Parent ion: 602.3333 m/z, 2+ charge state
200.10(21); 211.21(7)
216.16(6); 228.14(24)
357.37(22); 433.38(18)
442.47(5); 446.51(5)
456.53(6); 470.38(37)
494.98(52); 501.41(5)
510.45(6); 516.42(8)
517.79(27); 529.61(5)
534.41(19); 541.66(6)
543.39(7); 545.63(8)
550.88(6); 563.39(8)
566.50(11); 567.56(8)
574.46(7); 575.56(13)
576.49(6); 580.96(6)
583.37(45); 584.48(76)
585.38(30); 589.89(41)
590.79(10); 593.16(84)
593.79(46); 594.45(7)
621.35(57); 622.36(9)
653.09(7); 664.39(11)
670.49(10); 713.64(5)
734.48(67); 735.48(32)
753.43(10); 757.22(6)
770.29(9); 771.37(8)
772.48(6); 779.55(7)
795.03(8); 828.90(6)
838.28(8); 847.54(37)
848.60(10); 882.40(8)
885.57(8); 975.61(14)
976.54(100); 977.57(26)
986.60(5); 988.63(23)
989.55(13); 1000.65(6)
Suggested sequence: NIEILSTGGTAK
Confidence: 99%
Not ruled out: nothing close
Mods: none
Calculated monoisotopic mass: 1202.6507 Da
Mass error: +1.1 ppm
Peak identities: a2 or y2-H2O = 200.10 | b2-NH3 = 211.21 | b2 = 228.14 | b3 = 357.37 | y5 = 433.38 | a4 = 442.47 | b4 = 470.38 | y6-H2O = 516.42 | y6 = 534.41 | b5-NH3 = 566.50 | b5 = 583.37 | precursor-H2O++ = 593.16 | y7 = 621.35 | y7 M+1 = 622.36 | b6 = 670.49 | y8 = 734.48 | y8 M+1 = 735.48 | b7-H2O = 753.43 | y9 = 847.54 | y9 M+1 = 848.60 | b9 = 885.57 | y10 = 976.54 | y10 M+1 = 977.57 | b10 = 986.60

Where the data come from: Species listed for the study: Bathymodiolus thermophilus and Bathymodiolus azoricus. Conditions of this sample: material: gill tissue. Digestion was done with trypsin. MS2 resolution: low (0.5 m/z tolerance).